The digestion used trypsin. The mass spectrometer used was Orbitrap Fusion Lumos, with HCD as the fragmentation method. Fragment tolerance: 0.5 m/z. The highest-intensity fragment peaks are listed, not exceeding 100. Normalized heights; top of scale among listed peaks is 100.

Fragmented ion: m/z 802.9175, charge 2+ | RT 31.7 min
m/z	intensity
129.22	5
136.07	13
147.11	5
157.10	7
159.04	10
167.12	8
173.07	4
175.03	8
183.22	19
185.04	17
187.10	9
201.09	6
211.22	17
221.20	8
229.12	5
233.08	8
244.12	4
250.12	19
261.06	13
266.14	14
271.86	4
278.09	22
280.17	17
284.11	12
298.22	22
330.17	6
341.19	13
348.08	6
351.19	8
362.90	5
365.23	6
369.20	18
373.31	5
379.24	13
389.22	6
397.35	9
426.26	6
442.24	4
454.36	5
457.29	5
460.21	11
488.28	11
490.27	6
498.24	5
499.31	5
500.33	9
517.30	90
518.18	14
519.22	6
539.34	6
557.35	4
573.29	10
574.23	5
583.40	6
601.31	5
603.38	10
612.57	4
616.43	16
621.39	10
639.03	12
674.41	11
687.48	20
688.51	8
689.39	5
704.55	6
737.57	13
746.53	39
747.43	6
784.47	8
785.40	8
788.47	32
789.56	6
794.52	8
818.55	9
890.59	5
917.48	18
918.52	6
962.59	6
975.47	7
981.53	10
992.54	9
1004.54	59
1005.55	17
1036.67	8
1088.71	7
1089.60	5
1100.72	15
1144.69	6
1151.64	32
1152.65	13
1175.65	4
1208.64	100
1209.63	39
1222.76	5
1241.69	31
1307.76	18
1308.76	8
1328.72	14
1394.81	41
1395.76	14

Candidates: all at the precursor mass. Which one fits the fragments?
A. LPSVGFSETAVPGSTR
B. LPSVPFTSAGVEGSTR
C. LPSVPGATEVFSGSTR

Pick A, LPSVGFSETAVPGSTR. Matching b and y ions: 19 for A, 9 for B and 9 for C.

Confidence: firm, 99%
Fragment ions: y(1)-H2O 157.10; y(1) 175.03; a(2) 183.22; b(2) 211.22; b(3)-H2O 280.17; b(3) 298.22; b(4)-H2O 379.24; b(4) 397.35; a(5) 426.26; b(5) 454.36; y(5)-NH3 500.33; y(5) 517.30; y(5) M+1 518.18; b(6)-H2O 583.40; b(6) 601.31; y(6) 616.43; y(7) 687.48; y(15)-H2O 2+ 737.57; y(15) 2+ 746.53; y(8) 788.47; a(9) 890.59; y(9) 917.48; b(9) 918.52; y(10) 1004.54; y(10) M+1 1005.55; b(11) 1088.71; b(11) M+1 1089.60; y(11) 1151.64; y(11) M+1 1152.65; y(12) 1208.64; y(12) M+1 1209.63; y(13) 1307.76; y(13) M+1 1308.76; y(14) 1394.81; y(14) M+1 1395.76